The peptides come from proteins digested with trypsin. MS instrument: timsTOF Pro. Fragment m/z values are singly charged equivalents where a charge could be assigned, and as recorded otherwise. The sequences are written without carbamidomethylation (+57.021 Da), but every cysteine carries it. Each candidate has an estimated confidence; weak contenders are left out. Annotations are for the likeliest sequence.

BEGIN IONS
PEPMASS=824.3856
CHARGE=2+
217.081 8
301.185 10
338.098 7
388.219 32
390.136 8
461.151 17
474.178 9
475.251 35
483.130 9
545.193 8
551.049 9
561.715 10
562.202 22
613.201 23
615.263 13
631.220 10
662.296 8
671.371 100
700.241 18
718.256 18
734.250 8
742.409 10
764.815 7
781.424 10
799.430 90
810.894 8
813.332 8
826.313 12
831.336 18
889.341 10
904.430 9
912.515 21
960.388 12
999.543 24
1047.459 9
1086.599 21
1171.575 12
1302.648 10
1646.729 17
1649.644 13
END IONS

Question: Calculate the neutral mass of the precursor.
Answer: M = (m/z − 1.00728) × 2 = 1646.757 Da.

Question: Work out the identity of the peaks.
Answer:
301.185 y3
388.219 y4
475.251 y5
671.371 y7
742.409 y8
799.430 y9
912.515 y10
999.543 y11
1302.648 y14
217.081 b2
461.151 b4
562.202 b5
781.424 y9-H2O
631.220 b6-H2O
718.256 b7-H2O
831.336 b8-H2O

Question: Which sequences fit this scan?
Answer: DTEDTSSLGAPVSSPGK (confidence 0.99)

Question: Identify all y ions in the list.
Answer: y3, y4, y5, y7, y8, y9, y10, y11 and y14.

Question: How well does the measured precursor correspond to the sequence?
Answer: Expected m/z 824.3890; deviation -4.2 ppm.